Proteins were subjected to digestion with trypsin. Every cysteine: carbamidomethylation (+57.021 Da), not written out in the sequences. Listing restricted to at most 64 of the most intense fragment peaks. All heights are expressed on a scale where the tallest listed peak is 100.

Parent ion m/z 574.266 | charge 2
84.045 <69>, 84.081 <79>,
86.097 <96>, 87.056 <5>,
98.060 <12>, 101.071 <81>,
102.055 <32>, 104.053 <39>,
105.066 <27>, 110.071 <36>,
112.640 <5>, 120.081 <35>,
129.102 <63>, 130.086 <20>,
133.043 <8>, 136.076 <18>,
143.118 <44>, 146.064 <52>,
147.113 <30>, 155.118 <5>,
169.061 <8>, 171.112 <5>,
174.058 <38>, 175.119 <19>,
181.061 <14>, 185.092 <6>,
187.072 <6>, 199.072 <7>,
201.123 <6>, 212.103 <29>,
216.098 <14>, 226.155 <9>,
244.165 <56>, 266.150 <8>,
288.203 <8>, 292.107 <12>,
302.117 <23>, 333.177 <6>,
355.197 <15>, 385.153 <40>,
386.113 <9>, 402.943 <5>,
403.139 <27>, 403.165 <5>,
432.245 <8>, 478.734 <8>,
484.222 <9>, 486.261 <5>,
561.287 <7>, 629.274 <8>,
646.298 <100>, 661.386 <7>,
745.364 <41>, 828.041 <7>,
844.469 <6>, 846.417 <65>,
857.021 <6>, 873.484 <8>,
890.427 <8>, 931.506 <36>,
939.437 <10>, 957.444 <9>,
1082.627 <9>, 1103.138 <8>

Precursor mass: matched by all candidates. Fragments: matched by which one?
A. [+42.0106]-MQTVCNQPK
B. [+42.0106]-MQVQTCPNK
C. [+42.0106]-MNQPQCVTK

A

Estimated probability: 0.99
Fragment matches:
646.30: y5
101.07: Q immonium
84.08: K-NH3 immonium
84.05: Q-NH3 immonium
846.42: y7
129.10: y1-H2O
244.17: y2
146.06: a1
745.36: y6
385.15: b3-H2O
104.05: M immonium
174.06: b1
147.11: y1
403.14: int(CNQ)
302.12: b2
130.09: y1-NH3
355.20: y3-NH3
484.22: b4-H2O
957.44: y8-NH3
226.16: y2-H2O
133.04: C(cam) immonium
629.27: y5-NH3
478.73: y8-H2O 2+
87.06: N immonium
403.17: b3
486.26: y4
Probably mixed in: SQSGLIEVGEK/2 at m/z 573.80, with b2 216.10, y3 333.18, y4 432.25, y5 561.29, y9 931.51